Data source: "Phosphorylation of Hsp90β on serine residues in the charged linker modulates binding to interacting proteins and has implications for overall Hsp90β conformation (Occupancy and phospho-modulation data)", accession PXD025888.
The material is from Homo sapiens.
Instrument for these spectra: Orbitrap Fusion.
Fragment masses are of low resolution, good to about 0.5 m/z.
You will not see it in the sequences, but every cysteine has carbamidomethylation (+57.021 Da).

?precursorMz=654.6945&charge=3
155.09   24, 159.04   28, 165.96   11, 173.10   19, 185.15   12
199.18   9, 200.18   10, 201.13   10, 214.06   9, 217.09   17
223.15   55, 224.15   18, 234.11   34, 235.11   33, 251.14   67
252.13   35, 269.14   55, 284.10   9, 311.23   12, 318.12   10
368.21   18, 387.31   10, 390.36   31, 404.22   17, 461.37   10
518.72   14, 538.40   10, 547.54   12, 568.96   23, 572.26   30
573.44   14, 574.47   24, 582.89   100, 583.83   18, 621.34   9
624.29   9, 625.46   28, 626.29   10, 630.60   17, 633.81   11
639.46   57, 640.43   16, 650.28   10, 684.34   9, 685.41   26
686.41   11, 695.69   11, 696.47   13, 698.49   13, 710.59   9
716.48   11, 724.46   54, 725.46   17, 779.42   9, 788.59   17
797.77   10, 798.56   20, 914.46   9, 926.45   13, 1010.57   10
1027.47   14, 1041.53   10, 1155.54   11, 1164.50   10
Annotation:
155.09  y1
269.14  y2
368.21  y3
572.26  y5
685.41  y6
798.56  y7
926.45  y9
1041.53  y10
1155.54  y11
788.59  y14++
251.14  b2
387.31  b3
621.34  b5
311.23  b5++
404.22  b6++
461.37  b7++
518.72  b8++
547.54  b9++
1164.50  b10
582.89  b10++
639.46  b11++
724.46  b13++
538.40  b9-H2O++
223.15  a2
779.42  a6 or y14-H2O++
159.04  W immonium
573.44  y5 isotope
686.41  y6 isotope
Suggested sequence: HLK[+8.0142]PHWNDGAILGFVNK[+8.0142]
Estimated confidence: very high
PTMs: a heavy SILAC label on K3 and a heavy SILAC label on K17 | Calculated monoisotopic mass: 1961.0606 Da | Intensity explained: 56% | Backbone bonds with an ion: 14 of 16 | Neutral mass: 1961.062 Da